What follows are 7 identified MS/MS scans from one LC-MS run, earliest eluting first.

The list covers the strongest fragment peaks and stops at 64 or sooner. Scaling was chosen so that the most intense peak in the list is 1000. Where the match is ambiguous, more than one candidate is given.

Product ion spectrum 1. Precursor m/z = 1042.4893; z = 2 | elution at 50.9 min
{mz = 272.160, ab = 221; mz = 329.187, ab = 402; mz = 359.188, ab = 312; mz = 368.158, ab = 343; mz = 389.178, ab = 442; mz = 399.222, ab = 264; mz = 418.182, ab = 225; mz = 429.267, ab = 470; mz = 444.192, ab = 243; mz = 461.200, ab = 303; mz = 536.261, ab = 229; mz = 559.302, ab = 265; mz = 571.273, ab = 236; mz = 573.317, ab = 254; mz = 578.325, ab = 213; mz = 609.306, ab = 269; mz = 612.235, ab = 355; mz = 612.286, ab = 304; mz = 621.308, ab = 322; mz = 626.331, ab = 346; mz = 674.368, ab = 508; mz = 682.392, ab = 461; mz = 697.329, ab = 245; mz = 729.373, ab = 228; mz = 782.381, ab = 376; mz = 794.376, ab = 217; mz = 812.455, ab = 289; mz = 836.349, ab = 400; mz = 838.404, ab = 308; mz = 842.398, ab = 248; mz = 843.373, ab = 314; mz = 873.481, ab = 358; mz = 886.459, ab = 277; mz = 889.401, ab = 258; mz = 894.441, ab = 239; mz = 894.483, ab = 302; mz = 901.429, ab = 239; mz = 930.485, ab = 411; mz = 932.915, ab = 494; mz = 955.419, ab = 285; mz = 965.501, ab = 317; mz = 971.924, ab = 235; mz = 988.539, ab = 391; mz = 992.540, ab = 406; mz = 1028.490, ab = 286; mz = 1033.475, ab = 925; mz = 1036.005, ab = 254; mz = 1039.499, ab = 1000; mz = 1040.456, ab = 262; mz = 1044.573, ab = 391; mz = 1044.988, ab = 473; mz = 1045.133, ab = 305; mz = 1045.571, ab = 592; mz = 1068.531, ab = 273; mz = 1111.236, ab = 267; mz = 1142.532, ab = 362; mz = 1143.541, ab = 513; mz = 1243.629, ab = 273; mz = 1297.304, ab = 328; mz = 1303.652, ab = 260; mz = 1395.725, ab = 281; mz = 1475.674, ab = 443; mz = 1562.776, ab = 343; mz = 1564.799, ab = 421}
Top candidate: GFYQLSM[+15.9949]VSEDEGAFLFK, probability 90%
Annotated peaks: 368.158 is b3, 609.306 is b5, 621.308 is y11^2, 682.392 is y6, 843.373 is b7, 1033.475 is precursor-18^2, 1142.532 is y10, 1143.541 is y10 13C, 1475.674 is y13

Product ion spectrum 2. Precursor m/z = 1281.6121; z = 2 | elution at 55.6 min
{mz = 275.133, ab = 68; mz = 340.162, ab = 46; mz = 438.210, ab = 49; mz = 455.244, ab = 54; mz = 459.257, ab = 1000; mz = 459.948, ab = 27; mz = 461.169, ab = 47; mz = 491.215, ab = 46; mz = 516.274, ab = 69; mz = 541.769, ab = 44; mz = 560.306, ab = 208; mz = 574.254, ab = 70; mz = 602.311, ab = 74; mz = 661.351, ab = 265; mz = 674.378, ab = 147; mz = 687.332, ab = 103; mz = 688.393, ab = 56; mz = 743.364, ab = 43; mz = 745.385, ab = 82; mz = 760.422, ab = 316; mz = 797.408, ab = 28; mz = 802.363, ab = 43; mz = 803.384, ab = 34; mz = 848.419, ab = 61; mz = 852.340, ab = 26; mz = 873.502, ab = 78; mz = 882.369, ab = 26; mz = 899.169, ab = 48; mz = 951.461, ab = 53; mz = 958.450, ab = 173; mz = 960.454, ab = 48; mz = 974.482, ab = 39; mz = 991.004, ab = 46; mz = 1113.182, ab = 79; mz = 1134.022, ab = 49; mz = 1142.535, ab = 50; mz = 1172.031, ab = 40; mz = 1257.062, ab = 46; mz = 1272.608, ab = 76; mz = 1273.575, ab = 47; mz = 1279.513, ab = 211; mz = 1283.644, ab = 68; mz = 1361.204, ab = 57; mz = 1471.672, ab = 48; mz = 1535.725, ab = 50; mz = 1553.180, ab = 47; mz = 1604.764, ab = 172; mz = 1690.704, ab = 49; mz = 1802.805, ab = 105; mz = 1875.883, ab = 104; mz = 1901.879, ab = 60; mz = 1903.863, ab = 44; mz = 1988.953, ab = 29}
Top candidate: DVDMLLDGVQEDTEEIVTTPTNK, probability 90%
Annotated peaks: 459.257 is y4, 461.169 is b4, 560.306 is y5, 574.254 is b5, 661.351 is y6, 687.332 is b6, 760.422 is y7, 802.363 is b7, 873.502 is y8, 958.450 is b9, 1272.608 is precursor-18^2, 1604.764 is y14, 1802.805 is b16, 1875.883 is y17, 1901.879 is b17, 1988.953 is y18

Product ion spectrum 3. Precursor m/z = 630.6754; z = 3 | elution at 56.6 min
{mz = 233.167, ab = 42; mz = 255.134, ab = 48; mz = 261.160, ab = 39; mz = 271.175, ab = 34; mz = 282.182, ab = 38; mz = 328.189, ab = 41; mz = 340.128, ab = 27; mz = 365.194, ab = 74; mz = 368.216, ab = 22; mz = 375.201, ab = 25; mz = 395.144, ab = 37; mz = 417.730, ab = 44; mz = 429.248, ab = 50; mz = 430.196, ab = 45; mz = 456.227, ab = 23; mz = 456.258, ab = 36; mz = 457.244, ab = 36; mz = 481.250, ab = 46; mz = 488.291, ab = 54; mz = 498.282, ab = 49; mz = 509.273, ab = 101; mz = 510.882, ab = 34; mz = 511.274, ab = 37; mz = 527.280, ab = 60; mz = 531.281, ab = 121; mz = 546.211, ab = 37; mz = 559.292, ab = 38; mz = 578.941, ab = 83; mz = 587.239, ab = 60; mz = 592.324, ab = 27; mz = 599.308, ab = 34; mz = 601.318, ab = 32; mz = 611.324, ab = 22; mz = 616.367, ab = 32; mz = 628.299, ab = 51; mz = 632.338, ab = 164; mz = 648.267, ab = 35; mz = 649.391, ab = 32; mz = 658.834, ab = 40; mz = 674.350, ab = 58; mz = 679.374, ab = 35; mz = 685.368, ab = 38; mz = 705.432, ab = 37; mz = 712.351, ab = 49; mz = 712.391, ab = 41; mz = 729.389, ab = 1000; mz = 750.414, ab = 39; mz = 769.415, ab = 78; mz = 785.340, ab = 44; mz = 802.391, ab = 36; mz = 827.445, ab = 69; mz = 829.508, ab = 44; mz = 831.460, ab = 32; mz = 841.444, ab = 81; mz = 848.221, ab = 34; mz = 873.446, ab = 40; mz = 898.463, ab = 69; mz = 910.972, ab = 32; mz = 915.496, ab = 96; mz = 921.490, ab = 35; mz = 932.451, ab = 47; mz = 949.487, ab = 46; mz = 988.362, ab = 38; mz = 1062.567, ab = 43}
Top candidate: EGINIFLAGFVPTENLR, probability 90%
Annotated peaks: 261.160 is IF internal, 271.175 is y2-17, 365.194 is y6^2, 375.201 is NIF internal, 509.273 is b5-18, 527.280 is b5, 531.281 is y4, 632.338 is y5, 674.350 is b6, 712.351 is y6-17, 729.389 is y6, 769.415 is b7-18, 841.444 is b8-17, 898.463 is b9-17, 915.496 is b9, 1062.567 is b10

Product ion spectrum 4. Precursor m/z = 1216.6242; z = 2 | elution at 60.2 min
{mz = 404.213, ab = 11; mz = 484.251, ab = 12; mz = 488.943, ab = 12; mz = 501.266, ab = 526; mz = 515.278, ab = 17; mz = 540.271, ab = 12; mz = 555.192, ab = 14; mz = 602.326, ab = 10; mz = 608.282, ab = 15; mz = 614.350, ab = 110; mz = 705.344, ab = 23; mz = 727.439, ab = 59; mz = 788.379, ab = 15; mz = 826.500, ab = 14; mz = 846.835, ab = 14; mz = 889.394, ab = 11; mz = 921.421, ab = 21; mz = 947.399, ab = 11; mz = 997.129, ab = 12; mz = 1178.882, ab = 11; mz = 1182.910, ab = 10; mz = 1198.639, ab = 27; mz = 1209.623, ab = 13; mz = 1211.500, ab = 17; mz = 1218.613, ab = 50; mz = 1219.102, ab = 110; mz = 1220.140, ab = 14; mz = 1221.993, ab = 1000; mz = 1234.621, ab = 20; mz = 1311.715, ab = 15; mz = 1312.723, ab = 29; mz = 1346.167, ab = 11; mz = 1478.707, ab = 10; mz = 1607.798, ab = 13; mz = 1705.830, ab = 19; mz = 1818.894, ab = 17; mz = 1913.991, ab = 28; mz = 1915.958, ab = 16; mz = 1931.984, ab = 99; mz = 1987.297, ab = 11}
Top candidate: SVIEEFTDSLINEEVLLPEQK, probability 90%
Annotated peaks: 404.213 is y3, 501.266 is y4, 540.271 is b5-18, 614.350 is y5, 705.344 is b6, 727.439 is y6, 788.379 is b7-18, 826.500 is y7, 921.421 is b8, 1198.639 is y10, 1234.621 is b11, 1311.715 is y11, 1705.830 is b15, 1818.894 is b16, 1913.991 is b17-18, 1931.984 is b17

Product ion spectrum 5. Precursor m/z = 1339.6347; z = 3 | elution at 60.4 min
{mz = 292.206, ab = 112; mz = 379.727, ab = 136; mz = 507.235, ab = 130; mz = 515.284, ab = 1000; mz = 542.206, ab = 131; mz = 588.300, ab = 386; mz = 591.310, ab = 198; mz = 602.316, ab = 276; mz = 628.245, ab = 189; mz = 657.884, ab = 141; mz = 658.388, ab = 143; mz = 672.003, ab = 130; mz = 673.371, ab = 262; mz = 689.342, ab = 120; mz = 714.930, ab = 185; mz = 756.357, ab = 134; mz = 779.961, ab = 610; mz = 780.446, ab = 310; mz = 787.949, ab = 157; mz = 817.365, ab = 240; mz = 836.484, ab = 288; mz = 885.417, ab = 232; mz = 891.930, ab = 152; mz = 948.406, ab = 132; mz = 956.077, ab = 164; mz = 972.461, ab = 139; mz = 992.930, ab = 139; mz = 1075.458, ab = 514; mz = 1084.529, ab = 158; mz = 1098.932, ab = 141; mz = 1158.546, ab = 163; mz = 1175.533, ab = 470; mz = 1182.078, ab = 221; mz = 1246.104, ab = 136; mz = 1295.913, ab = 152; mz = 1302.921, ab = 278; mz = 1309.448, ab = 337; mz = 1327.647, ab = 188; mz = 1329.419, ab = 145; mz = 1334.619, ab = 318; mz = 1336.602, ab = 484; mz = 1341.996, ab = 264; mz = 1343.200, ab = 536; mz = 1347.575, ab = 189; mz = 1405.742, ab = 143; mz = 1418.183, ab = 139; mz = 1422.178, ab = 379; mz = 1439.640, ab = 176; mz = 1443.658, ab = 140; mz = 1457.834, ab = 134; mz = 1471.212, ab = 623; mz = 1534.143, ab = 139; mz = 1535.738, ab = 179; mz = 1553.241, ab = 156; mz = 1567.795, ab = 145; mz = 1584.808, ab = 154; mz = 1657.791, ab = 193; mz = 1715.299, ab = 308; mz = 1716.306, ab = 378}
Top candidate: VHDQYLEFVTLEDNLFSLAQQSTYVQMNDPSAGEK, probability 90%
Annotated peaks: 588.300 is y6, 756.357 is b6, 817.365 is y8, 885.417 is b7, 948.406 is y9, 1175.533 is y11, 1182.078 is b20^2, 1246.104 is b21^2, 1327.647 is b11-18, 1336.602 is y24^2, 1439.640 is y13, 1443.658 is y26^2, 1471.212 is b25^2, 1657.791 is b28^2, 1715.299 is b29^2

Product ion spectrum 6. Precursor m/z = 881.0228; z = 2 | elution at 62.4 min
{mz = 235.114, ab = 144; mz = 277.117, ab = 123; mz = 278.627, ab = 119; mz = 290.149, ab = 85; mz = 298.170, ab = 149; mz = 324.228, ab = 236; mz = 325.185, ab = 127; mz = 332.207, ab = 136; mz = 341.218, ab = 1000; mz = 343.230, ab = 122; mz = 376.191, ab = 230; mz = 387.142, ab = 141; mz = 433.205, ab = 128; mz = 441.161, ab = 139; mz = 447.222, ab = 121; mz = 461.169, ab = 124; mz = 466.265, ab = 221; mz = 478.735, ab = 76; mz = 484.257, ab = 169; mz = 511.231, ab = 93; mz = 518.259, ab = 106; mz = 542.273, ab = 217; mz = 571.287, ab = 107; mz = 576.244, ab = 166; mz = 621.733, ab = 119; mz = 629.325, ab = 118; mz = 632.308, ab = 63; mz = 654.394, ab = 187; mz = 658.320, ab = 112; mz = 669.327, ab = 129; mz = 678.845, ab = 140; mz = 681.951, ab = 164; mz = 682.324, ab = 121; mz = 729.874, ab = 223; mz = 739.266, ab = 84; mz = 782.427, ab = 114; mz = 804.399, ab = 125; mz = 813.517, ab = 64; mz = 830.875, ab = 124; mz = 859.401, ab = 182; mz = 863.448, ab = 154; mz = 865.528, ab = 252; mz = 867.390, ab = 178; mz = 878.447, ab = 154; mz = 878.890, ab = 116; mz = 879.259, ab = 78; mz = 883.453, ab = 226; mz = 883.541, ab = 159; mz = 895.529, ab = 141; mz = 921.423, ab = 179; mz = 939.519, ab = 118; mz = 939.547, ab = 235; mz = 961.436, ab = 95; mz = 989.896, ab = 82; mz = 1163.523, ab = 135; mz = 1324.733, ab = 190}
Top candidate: LPLLTDELLDAILPPK, probability 90%
Annotated peaks: 324.228 is b3, 341.218 is y3, 782.427 is b7, 895.529 is b8, 1324.733 is y12

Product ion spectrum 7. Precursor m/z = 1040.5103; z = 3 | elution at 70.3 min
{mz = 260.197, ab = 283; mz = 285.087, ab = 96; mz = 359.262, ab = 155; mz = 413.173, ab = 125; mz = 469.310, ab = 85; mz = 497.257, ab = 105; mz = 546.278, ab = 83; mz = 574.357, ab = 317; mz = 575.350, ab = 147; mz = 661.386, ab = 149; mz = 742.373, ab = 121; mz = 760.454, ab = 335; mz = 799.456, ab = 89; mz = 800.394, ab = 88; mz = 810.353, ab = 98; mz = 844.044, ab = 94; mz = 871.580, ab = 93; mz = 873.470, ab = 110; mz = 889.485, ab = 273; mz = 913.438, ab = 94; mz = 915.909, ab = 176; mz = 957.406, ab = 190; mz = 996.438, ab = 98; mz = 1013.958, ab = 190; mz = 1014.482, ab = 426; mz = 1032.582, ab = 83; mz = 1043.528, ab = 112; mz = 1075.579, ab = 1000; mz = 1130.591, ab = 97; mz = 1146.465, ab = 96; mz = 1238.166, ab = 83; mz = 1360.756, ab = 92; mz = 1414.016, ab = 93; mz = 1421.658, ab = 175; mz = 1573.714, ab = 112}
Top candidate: VGSAPPSPSSEFSDDLWATIWEVSNTVLK, probability 90%
Annotated peaks: 260.197 is y2, 359.262 is y3, 574.357 is y5, 661.386 is y6, 760.454 is y7, 889.485 is y8, 1075.579 is y9, 1360.756 is y12, 1573.714 is b16

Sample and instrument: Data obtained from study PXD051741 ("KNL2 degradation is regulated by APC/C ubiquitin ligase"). The material is from Arabidopsis thaliana. The sample: extract: IgG bead affinity purification, in-gel tryptic digest. Proteins were digested with trypsin. The spectra were recorded on maXis.